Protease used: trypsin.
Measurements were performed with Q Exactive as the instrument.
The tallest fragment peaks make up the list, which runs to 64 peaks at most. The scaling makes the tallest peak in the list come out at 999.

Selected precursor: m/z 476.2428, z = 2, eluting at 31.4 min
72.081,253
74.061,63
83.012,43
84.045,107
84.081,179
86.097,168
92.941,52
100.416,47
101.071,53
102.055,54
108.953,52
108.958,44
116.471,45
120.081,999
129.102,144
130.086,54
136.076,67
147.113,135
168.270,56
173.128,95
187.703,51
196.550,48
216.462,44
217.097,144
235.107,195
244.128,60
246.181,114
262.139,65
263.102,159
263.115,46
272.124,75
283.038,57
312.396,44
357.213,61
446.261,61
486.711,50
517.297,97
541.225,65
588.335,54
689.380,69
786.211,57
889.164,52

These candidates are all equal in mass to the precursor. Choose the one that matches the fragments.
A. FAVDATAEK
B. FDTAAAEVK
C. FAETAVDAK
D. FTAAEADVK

Option B. Compare the matched b and y ions: 1 for A, 7 for B, 1 for C and 2 for D.

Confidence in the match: 0.99
Assignments: 147.113 [y1 +K], 246.181 [y2 +V], 446.261 [y4 +AE], 517.297 [y5 +A], 588.335 [y6 +A], 689.380 [y7 +T], 263.102 [b2 +FD], 129.102 [y1-H2O], 130.086 [y1-NH3], 357.213 [y3-H2O], 235.107 [a2], 244.128 [int TAA], 272.124 [int AAE], 72.081 [imm V], 74.061 [imm T], 84.045 [imm E-H2O], 84.081 [imm K-NH3], 102.055 [imm E], 120.081 [imm F]